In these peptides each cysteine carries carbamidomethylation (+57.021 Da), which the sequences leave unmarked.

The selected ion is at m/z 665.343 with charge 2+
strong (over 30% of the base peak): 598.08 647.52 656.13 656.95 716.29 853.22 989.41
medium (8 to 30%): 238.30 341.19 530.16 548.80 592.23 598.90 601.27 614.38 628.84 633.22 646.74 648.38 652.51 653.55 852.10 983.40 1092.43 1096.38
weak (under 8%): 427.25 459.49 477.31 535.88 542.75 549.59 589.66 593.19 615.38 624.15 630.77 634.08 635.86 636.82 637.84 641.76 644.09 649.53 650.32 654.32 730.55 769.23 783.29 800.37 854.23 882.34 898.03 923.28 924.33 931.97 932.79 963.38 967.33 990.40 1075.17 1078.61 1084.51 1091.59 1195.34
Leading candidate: K[+6.0201]VNEHWYEGR[+6.0201] (prob. 99%)
Monoisotopic mass: 1328.6664 Da
Intensity explained: 41%
From protein: Vinexin (Sorbs3, Q9R1Z8)
Protein positions: 550-559
Protein's organism: Mus musculus
Neutral mass: 1328.671 Da
Residues whose order the peaks leave open: N3-E4, G9-R10
Matched peaks:
656.13 → precursor-H2O++
598.08 → y9++
853.22 → y6
716.29 → y5
1096.38 → y8
548.80 → y8++
614.38 → b5
530.16 → y4
1092.43 → b8
854.23 → y6 isotope
427.25 → y6++
800.37 → b6
783.29 → b6-NH3
615.38 → b5 isotope
963.38 → b7
477.31 → b4

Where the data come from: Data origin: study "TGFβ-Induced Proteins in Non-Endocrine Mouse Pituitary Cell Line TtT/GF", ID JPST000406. The sample originates from Mus musculus. Conditions of this sample: strain: TtT/GF; material: cultured cells; silac mix: vehicle (light) and SB431542 TGFβ receptor I inhibitor (heavy); fraction: fraction 15. Proteolysis: trypsin. Spectra from LTQ Orbitrap. Fragment m/z values are accurate only to about 0.5.